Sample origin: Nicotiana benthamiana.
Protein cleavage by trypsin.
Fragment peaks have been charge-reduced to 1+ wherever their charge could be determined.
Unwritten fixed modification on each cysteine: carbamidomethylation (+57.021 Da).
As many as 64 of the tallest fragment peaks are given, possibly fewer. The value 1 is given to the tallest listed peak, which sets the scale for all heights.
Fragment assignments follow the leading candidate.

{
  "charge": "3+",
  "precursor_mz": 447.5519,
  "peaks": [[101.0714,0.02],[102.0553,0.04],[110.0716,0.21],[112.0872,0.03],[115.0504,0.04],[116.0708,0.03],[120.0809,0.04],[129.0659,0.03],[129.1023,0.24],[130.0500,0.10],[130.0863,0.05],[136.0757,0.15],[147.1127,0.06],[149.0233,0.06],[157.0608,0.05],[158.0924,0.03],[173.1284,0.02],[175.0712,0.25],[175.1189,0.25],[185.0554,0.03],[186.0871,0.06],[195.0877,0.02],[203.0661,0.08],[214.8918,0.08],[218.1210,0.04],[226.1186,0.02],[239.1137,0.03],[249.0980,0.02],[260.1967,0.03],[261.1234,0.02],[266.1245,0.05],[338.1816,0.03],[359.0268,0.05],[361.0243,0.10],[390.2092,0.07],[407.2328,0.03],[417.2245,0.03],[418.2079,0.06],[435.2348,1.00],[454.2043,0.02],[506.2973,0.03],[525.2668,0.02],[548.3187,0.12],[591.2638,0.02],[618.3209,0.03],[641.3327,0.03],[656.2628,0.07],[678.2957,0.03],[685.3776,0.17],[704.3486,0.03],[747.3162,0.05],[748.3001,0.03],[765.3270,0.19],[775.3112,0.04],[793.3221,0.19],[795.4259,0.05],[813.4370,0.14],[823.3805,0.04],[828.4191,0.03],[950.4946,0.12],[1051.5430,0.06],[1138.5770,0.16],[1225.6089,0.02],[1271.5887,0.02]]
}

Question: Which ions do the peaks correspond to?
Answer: immonium Q (101.0714), immonium H (110.0716), immonium R-NH3 (112.0872), immonium Y (136.0757), y1-NH3 (158.0924), a2 (175.0712), y1 (175.1189), b2-H2O (185.0554), b2 (203.0661), y3^2 (218.1210), internal TH (239.1137), internal PY (261.1234), internal HQ (266.1245), y2 (338.1816), y3-H2O (417.2245), y3-NH3 (418.2079), y3 (435.2348), internal STHQ (454.2043), y4 (548.3187), b6 (656.2628), y5 (685.3776), a7 (765.3270), b7-H2O (775.3112), b7 (793.3221), y6 (813.4370), y7 (950.4946), y8 (1051.5430), y9 (1138.5770), y10 (1225.6089)

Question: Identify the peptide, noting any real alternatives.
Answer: DSSTHQHIPYR (good)

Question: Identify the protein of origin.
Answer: non-specific serine/threonine protein kinase (LOC104244509, A0A1U7YHE8, Nicotiana sylvestris), residues 158 to 168; number of other genes with the same peptide: 2.

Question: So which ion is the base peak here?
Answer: m/z 435.2348, ion y3, the last 3 residues (PYR), charge 1+.